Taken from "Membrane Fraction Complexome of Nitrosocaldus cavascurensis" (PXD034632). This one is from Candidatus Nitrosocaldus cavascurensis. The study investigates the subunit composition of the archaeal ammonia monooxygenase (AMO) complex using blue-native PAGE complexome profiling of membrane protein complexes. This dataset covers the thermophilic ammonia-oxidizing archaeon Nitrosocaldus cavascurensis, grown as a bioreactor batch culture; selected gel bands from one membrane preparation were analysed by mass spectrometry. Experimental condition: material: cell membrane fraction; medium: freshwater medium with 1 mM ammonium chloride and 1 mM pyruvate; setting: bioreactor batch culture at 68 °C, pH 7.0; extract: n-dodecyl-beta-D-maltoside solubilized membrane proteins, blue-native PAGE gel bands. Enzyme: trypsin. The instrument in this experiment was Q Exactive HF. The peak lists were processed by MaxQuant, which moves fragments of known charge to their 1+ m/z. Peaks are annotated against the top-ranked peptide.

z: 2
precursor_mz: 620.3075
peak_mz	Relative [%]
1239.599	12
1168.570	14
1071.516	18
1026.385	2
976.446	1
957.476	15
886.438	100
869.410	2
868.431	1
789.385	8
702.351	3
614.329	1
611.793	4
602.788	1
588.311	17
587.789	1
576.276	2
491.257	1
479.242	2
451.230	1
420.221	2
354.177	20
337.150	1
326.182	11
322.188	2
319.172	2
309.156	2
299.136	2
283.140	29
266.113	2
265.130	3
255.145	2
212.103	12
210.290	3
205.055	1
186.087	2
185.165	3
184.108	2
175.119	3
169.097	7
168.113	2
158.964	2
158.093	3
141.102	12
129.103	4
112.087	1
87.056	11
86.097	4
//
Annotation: y1 +R 175.119 | y3 +GS 319.172 | y4 +T 420.221 | y5 +A 491.257 | y6 +P 588.311 | y7 +N 702.351 | y8 +S 789.385 | y9 +P 886.438 | y10 +A 957.476 | y10²⁺ 479.242 | y11 +N 1071.516 | y12 +P 1168.570 | b2 +AP 169.097 | b3 +N 283.140 | b4 +A 354.177 | b5 +P 451.230 | y1-NH3 158.093 | y9-H2O 868.431 | y9-NH3 869.410 | y12-NH3²⁺ 576.276 | b3-H2O 265.130 | b3-NH3 266.113 | b4-NH3 337.150 | a2 141.102 | a3 255.145 | a4 326.182 | parent-NH3²⁺ 611.793 | parent 1239.599 | internal-PN-CO 184.108 | internal-NA 186.087 | internal-PN 212.103 | internal-PSN 299.136 | N immonium 87.056 | R-NH3 immonium 112.087
Top candidate: APNAPSNPATGSR
Confidence: near certain
Molecular formula: C50H82N18O19
Mass error: +0.1 ppm
From protein: Putative Surface associated S-layer protein (NCAV_0187, A0A2K5AP30)
Location: 300-312
Specificity: one end was not made by the enzyme